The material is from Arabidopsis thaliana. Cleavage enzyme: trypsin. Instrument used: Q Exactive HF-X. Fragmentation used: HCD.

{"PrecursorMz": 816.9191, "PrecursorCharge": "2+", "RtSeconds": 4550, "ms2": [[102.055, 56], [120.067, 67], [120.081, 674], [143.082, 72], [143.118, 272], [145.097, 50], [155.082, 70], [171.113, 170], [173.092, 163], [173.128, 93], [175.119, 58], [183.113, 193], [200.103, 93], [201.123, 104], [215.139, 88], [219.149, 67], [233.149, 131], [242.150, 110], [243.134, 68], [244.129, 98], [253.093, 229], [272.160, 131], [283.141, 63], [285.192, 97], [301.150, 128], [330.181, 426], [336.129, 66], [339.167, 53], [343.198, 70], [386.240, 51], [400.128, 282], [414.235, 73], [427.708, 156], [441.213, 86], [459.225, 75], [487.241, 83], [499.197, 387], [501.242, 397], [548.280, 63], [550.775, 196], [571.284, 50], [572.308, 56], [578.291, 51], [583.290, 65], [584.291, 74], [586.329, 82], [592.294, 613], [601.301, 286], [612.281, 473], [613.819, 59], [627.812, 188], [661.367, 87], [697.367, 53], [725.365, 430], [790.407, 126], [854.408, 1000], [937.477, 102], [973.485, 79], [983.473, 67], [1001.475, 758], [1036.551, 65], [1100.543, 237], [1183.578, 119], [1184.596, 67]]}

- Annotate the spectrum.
  y1 +T 120.067, y2 +I 233.149, b2 +DH 253.093, b3 +M(ox) 400.128, b4 +V 499.197, b5 +L 612.281, b6 +L 725.365, b7 +E 854.408, b7²⁺ 427.708, b8 +F 1001.475, b8²⁺ 501.242, b9 +V 1100.543, b9²⁺ 550.775, b10²⁺ +T 601.301, y1-H2O 102.055, y2-H2O 215.139, y3-H2O 272.160, y4-H2O 343.198, y5-H2O 414.235, b3-CH4SO 336.129, b5-CH4SO 548.280, b6-CH4SO 661.367, b7-CH4SO 790.407, b8-CH4SO 937.477, b8-H2O 983.473, b9-CH4SO 1036.551, b10-H2O 1183.578, b10-H2O²⁺ 592.294, b11-H2O²⁺ 627.812, a6 697.367, a8 973.485, int AA 143.082, int GI-CO 143.118, int TA-CO 145.097, int TA-H2O 155.082, int GI 171.113, int TA 173.092, int VT-CO 173.128, int VT-H2O 183.113, int AAG 200.103, int VT 201.123, int AGI 242.150, int LE 243.134, int TAA 244.129, int TAAG 301.150, imm(F) 120.081

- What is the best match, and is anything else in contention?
  DHM(ox)VLLEFVTAAGIT 99%

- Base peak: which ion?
  Identity of m/z 854.408: b7 - the first 7 residues (DHMVLLE), charge 1+.

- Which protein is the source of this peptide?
  Green fluorescent protein (GFP, P42212, Aequorea victoria), residues 216 to 230.

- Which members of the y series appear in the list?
  y1 and y2.